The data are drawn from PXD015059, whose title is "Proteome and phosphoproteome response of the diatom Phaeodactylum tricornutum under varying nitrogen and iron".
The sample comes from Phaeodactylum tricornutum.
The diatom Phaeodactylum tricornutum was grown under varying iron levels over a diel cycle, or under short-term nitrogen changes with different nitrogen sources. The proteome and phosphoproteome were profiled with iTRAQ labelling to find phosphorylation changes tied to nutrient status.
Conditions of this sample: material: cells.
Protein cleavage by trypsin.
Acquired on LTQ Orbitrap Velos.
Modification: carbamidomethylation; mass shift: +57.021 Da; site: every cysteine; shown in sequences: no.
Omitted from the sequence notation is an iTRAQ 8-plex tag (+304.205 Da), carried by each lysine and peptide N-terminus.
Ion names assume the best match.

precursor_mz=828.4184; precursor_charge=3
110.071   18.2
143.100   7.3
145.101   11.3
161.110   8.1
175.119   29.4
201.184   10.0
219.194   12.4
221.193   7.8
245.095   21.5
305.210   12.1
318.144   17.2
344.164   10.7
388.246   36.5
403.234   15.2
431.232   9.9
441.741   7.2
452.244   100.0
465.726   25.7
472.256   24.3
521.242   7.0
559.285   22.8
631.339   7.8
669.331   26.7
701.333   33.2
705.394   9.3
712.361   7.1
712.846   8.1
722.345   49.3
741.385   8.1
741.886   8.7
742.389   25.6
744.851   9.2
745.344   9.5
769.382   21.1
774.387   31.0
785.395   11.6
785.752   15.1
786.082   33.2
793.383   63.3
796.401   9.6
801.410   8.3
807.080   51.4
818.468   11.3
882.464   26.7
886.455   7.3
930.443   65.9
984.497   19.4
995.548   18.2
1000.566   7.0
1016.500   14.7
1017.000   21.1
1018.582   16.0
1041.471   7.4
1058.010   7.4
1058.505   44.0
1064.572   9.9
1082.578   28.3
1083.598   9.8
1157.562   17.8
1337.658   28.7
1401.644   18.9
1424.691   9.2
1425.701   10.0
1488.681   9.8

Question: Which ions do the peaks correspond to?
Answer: 175.119: y1 +R, 472.256: y4 +PAE, 559.285: y5 +S, 722.345: y6 +Y, 793.383: y7 +A, 930.443: y8 +H, 465.726: y8++, 1058.505: y9 +Q, 1157.562: y10 +V, 1401.644: y12 +PM[Oxidation], 701.333: y12++, 1488.681: y13 +S, 744.851: y13++, 886.455: y16++ +GIL, 1016.500: y18++ +PY, 452.244: b1 +M[Oxidation], 712.361: b3 +PY, 769.382: b4 +G, 882.464: b5 +I, 995.548: b6 +L, 1082.578: b7 +S, 1041.471: y9-NH3, 521.242: y9-NH3++, 1337.658: y12-CH4SO, 669.331: y12-CH4SO++, 1424.691: y13-CH4SO, 712.846: y13-CH4SO++, 984.497: y18-CH4SO++, 818.468: b5-CH4SO, 1018.582: b7-CH4SO, 1064.572: b7-H2O, 741.385: a4, 807.080: prec-CH4SO+++, 245.095: PM[Oxidation] internal, 318.144: PYG internal, 344.164: PM[Oxidation]V internal, 110.071: imm H, 305.210: whole tag, 1017.000: y18++ M+1, 1425.701: y13-CH4SO M+1

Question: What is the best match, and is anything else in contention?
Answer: M[Oxidation]PYGILSPM[Oxidation]VQHAYSPAER 0.99